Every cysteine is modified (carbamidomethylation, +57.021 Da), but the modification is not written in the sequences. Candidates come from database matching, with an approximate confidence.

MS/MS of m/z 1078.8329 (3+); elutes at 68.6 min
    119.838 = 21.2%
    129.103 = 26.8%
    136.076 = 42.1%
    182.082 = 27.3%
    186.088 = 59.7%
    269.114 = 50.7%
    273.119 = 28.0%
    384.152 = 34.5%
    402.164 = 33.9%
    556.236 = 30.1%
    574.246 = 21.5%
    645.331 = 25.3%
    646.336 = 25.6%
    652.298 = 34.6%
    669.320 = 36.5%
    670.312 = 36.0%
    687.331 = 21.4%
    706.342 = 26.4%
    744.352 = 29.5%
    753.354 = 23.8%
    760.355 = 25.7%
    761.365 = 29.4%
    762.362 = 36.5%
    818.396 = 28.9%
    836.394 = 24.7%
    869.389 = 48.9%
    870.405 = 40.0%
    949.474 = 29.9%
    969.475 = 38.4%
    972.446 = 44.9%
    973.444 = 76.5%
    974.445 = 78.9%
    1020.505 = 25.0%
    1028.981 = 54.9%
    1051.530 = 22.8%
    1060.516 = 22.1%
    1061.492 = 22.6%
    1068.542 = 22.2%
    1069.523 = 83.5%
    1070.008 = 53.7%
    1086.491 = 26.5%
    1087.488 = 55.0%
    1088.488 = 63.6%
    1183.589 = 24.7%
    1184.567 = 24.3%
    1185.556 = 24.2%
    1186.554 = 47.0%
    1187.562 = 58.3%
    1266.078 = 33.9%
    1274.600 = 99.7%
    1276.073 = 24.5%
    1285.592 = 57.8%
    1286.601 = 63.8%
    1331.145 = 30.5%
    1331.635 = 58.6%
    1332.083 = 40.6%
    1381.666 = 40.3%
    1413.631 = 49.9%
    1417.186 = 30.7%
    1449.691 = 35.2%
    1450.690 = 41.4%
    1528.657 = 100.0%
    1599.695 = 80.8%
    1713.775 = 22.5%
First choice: ANSEATLGTYKGNSQLADGASESLHVSNYSY (0.90)
Modified residues: none
Theoretical neutral mass: 3233.4749 Da
Explained intensity: 46%
Neutral mass: 3233.477 Da
Stretches of unproven order: A1-N2, T9-L16, G19-A20, S21-L24, H25-Y29
Peak labels:
mz,ion
182.082,y1
269.114,y2
869.389,y7
1285.592,y11
1413.631,y13
1528.657,y14
1599.695,y15
1274.600,y24++
1331.145,y25++
1381.666,y26++
1417.186,y27++
186.088,b2
273.119,b3
402.164,b4
574.246,b6
687.331,b7
744.352,b8
818.396,b16++
1186.554,y22-H2O++
1266.078,y24-NH3++
384.152,b4-H2O
556.236,b6-H2O
669.320,b7-H2O
670.312,b7-NH3
753.354,b15-NH3++
136.076,Y immonium
1286.601,y11 isotope

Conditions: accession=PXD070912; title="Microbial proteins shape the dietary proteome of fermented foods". The sample: material: tempeh; extract: SDS lysate, S-Trap tryptic peptides. The protease here was trypsin. Fragment spectra were generated by HCD and measured on Orbitrap Exploris 480.